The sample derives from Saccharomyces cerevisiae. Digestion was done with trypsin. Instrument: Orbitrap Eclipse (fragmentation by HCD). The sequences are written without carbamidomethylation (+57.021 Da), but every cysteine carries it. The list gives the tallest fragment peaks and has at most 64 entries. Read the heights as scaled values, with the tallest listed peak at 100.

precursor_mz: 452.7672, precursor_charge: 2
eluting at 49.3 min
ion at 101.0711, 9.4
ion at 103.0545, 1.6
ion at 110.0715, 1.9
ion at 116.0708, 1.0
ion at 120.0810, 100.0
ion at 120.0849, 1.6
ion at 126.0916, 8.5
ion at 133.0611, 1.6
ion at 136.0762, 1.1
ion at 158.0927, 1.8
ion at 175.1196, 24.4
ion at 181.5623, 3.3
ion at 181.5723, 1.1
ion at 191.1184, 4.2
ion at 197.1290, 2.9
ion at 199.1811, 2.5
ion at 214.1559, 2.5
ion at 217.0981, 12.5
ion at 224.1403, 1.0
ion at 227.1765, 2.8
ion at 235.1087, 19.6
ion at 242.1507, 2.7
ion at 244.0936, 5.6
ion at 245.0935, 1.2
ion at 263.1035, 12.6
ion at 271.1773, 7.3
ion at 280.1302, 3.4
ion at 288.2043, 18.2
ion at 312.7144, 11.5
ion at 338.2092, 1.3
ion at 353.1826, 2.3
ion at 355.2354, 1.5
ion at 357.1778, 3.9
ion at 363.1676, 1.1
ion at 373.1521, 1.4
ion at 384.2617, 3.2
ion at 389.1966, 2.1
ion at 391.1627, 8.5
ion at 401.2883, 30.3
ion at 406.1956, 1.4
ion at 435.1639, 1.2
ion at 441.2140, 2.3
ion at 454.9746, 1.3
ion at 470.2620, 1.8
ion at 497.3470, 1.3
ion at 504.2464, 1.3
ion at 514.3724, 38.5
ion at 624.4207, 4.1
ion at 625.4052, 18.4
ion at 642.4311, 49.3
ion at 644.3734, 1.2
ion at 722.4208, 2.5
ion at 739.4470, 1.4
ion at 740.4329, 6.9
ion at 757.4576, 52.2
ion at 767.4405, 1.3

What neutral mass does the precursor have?
(m/z − 1.00728) × 2 = 903.520 Da.

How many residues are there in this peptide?
The peptide has 7 residues.

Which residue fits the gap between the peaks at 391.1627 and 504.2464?
The peaks are 113.0837 apart, matching leucine or isoleucine (L/I) with residue mass 113.0841.

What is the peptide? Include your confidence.
FDQLIIR (99%)

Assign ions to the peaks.
101.07 -> imm Q, 120.08 -> imm F, 158.09 -> y1-NH3, 175.12 -> y1, 199.18 -> int LI-CO, 214.16 -> int QL-CO, 227.18 -> int LI, 235.11 -> a2, 242.15 -> int QL, 244.09 -> int DQ, 245.09 -> b2-H2O, 263.10 -> b2, 271.18 -> y2-NH3, 288.20 -> y2, 355.24 -> int QLI, 357.18 -> int DQL, 363.17 -> a3, 373.15 -> b3-H2O, 384.26 -> y3-NH3, 391.16 -> b3, 401.29 -> y3, 470.26 -> int DQLI, 497.35 -> y4-NH3, 504.25 -> b4, 514.37 -> y4, 625.41 -> y5-NH3, 642.43 -> y5, 739.45 -> y6-H2O, 740.43 -> y6-NH3, 757.46 -> y6